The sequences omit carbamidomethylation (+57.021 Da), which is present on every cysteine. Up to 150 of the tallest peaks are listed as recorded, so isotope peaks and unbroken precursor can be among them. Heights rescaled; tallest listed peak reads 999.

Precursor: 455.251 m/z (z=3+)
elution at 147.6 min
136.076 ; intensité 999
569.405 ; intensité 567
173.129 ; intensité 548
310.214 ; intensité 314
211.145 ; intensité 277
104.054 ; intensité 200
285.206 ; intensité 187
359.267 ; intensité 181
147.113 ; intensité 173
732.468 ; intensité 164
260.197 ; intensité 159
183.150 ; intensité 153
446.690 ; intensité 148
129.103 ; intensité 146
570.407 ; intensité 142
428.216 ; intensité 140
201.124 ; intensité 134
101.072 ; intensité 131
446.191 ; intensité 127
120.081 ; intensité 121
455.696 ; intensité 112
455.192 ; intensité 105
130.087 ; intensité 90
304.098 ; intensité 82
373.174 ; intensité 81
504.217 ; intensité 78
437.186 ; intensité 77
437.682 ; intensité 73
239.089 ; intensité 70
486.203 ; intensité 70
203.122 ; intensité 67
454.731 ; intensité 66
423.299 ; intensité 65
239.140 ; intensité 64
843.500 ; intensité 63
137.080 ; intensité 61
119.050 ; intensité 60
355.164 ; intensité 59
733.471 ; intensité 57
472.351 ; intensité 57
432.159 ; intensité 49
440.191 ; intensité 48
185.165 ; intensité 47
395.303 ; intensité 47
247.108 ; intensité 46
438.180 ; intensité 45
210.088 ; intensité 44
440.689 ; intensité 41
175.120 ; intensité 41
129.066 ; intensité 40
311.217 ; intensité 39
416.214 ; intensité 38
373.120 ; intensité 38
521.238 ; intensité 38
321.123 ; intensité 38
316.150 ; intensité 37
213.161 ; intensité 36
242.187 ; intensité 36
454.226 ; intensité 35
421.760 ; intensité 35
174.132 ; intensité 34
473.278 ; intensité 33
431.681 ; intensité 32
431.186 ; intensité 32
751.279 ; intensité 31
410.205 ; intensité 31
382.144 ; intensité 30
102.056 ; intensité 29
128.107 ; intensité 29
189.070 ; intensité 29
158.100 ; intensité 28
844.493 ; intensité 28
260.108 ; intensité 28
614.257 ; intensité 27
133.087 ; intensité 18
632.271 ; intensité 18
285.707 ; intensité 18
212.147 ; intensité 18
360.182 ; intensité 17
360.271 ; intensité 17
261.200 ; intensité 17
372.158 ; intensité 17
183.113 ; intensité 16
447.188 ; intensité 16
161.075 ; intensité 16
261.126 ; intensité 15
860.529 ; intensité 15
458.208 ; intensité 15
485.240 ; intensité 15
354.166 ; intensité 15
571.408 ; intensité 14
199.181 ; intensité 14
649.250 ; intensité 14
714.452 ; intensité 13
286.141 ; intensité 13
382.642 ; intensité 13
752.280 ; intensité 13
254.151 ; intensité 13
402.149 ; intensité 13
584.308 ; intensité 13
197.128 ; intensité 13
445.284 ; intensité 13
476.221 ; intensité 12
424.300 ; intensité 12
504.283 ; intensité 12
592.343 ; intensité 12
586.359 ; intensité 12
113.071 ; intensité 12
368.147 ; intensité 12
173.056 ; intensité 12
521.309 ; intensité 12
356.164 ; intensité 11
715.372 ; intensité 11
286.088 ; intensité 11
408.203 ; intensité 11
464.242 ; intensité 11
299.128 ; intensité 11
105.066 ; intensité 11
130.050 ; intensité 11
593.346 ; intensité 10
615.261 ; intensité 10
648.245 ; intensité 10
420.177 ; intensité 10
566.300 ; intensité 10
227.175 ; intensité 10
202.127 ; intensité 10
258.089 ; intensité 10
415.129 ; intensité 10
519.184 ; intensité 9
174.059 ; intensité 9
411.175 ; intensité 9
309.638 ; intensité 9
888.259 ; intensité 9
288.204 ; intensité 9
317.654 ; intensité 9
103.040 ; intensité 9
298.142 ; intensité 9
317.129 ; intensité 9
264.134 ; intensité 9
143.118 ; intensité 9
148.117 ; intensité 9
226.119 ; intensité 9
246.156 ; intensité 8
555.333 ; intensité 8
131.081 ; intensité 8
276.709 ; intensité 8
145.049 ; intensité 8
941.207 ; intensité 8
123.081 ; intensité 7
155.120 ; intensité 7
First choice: SIDGMQYPIVIK
Certainty: 99%
Mods: none
Explained intensity: 69%
Backbone bonds with an ion: 10 of 11
Protein match: L-2-hydroxyglutarate dehydrogenase, mitochondrial (L2HGDH, Q9H9P8)
Taxon: Homo sapiens
Precursor neutral mass: 1362.731 Da
Residues whose order the peaks leave open: S1-I2
Ions assigned:
147.113 → y1+
260.197 → y2+
359.267 → y3+
472.351 → y4+
569.405 → y5+
285.206 → y5++
732.468 → y6+
860.529 → y7+
201.124 → b2+
316.150 → b3+
373.174 → b4+
504.217 → b5+
632.271 → b6+
129.103 → y1-H2O+
130.087 → y1-NH3+
242.187 → y2-H2O+
843.500 → y7-NH3+
183.113 → b2-H2O+
298.142 → b3-H2O+
355.164 → b4-H2O+
486.203 → b5-H2O+
614.257 → b6-H2O+
173.129 → a2+
476.221 → a5+
161.075 → internal GM-CO
173.056 → internal DG
183.150 → internal PI-CO
185.165 → internal IV-CO
189.070 → internal GM
211.145 → internal PI
213.161 → internal IV
260.108 → internal MQ
261.126 → internal YP
286.141 → internal IDG
304.098 → internal DGM
310.214 → internal PIV
317.129 → internal GMQ
423.299 → internal PIVI
432.159 → internal DGMQ
473.278 → internal YPIV
101.072 → imm(Q)
104.054 → imm(M)
136.076 → imm(Y)
137.080 → imm(Y) M+1
148.117 → y1+ M+1
174.132 → a2+ M+1
202.127 → b2+ M+1
212.147 → internal PI M+1
261.200 → y2+ M+1
285.707 → y5++ M+1
311.217 → internal PIV M+1
356.164 → b4-H2O+ M+1
360.271 → y3+ M+1
424.300 → internal PIVI M+1
570.407 → y5+ M+1
571.408 → y5+ M+2
615.261 → b6-H2O+ M+1
733.471 → y6+ M+1

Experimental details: Biological source: Homo sapiens. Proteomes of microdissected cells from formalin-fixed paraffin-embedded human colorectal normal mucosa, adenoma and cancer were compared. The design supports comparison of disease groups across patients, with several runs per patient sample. Recorded for this sample: material: colorectal tissue, microdissected cells (FFPE); clinical group: adenoma. Proteolysis: trypsin. Spectra were acquired by HCD fragmentation.